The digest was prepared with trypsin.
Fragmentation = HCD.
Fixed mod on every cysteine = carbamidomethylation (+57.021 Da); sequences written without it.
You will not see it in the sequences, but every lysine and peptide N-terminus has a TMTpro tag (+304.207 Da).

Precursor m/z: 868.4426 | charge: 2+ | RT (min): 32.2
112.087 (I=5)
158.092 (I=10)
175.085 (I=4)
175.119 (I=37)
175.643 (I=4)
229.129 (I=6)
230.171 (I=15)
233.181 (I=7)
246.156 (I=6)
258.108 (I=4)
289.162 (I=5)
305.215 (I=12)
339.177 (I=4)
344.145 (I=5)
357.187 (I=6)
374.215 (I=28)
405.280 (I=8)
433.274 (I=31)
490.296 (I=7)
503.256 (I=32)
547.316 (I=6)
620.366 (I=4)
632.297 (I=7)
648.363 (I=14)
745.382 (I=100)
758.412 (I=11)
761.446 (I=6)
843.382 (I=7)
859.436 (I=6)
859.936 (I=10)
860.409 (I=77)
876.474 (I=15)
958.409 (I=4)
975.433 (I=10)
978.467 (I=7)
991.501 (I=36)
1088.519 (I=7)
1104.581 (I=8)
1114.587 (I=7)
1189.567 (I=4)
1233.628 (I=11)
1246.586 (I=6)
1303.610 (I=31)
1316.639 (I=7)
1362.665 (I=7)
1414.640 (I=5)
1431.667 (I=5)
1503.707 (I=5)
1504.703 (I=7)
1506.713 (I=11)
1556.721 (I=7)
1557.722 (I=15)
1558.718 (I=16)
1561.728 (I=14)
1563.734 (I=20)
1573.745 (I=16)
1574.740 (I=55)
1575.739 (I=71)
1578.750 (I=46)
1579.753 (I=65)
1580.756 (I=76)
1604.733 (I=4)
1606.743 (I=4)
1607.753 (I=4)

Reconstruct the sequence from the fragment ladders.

Taking the precursor at m/z 868.4426 with its charge of 2+, we get a neutral mass of 1734.871 Da.

y series read C-terminus first; origin at water plus a proton (19.018):
y1 175.119: +156.101 = R
y2 246.156: +71.037 = A
y3 374.215: +128.059 = Q
y4 503.256: +129.041 = E
y5 632.297: +129.041 = E
y6 745.382: +113.085 = L/I
y7 860.409: +115.027 = D
y8 975.433: +115.024 = D
y9 1088.519: +113.086 = L/I
y10 1189.567: +101.048 = T
y11 1246.586: +57.019 = G
y12 1303.610: +57.024 = G
Spacing between the final y ion and MH+: 432.27 = Q with the terminal +304.21

b series, read from the N-terminus, beginning at a proton (1.007):
b1 433.274: +432.267 = Q with the terminal +304.21
b2 490.296: +57.022 = G
b3 547.316: +57.020 = G
b4 648.363: +101.047 = T
b5 761.446: +113.083 = L/I
b6 876.474: +115.028 = D
b7 991.501: +115.027 = D
b8 1104.581: +113.080 = L/I
b9 1233.628: +129.047 = E
b10 1362.665: +129.037 = E
MH+ - H2O - last b ion: 355.20 = an open gap

Record: peptide QGGTLDDLEEQAR, matched; mass 1734.871 Da, calculated. The ladders do not distinguish L from I.

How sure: near certain
Ion assignments:
- y6, 745.382
- y7, 860.409
- y1, 175.119
- b7, 991.501
- y4, 503.256
- b1, 433.274
- y12, 1303.610
- y3, 374.215
- b6, 876.474
- b4, 648.363
- cleaved tag, 305.215
- b9, 1233.628
- y1-NH3, 158.092
- y8, 975.433
- precursor-H2O++ 13C, 859.936
- a1, 405.280
- b8, 1104.581
- y5, 632.297
- y7-NH3, 843.382
- y9, 1088.519
- b10, 1362.665
- b2, 490.296
- y11, 1246.586
- b3, 547.316
- y3-NH3, 357.187
- y2, 246.156
- b5, 761.446
- y2-NH3, 229.129
- precursor-H2O++, 859.436
- int. LDD, 344.145
- imm(R-NH3), 112.087
- y10, 1189.567
- y8-NH3, 958.409
- a4, 620.366
- int. EQ, 258.108